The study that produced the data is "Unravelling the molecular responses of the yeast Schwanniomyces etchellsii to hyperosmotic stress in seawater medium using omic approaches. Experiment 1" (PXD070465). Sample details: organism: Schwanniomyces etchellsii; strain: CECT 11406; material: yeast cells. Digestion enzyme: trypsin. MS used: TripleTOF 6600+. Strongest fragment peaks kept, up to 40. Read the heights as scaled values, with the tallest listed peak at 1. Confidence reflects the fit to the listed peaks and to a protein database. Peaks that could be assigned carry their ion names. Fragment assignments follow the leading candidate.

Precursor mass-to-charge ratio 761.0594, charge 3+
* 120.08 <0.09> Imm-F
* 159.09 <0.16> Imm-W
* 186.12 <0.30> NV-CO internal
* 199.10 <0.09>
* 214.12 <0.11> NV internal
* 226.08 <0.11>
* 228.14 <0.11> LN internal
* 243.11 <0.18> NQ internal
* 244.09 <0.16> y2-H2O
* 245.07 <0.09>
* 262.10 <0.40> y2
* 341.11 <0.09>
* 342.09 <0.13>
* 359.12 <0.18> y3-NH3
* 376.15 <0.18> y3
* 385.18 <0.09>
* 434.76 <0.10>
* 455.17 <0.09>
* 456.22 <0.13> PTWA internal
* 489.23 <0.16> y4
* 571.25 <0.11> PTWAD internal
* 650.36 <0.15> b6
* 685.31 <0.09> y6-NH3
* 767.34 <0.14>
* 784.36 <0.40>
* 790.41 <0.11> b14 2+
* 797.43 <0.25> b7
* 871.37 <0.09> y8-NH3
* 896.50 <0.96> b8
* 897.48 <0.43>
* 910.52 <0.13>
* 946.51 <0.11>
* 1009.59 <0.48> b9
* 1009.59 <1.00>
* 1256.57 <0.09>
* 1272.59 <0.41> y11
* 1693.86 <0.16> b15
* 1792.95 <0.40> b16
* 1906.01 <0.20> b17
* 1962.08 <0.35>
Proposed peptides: {"KIHEAAFVLPTWADNVLNQD": "90%"}
Molecular formula: C104H157N27O31 | Calculated monoisotopic mass: 2280.1539 Da | Precursor error: +1.1 ppm | Share of listed intensity explained: 62% | Residues the ladder does not order: K1-A6, P10-D14, Q19-D20